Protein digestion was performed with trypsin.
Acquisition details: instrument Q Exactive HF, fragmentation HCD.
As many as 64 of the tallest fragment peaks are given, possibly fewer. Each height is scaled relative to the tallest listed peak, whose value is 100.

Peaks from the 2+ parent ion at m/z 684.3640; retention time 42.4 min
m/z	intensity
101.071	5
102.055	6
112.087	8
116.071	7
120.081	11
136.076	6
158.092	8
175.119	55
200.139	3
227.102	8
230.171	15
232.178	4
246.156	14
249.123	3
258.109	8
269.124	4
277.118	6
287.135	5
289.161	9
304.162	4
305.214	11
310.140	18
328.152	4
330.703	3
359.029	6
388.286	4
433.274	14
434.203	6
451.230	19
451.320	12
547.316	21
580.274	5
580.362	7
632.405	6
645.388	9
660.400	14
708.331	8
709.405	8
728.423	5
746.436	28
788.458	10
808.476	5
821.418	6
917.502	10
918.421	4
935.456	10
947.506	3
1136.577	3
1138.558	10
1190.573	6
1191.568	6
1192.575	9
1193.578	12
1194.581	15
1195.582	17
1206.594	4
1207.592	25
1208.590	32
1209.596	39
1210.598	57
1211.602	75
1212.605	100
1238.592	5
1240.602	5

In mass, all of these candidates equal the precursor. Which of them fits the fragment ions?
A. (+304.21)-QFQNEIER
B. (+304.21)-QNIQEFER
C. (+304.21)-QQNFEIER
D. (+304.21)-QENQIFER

Selected: B, (+304.21)-QNIQEFER.

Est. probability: 99%
Peak labels:
immonium Q	101.071
immonium E	102.055
immonium R-NH3	112.087
immonium F	120.081
y1-NH3	158.092
y1	175.119
y2-NH3	287.135
y2	304.162
tag ion	305.214
b1	433.274
y3-NH3	434.203
y3	451.230
b2	547.316
y4	580.274
a3	632.405
b3	660.400
y5	708.331
b4	788.458
y6	821.418
b5	917.502
y7	935.456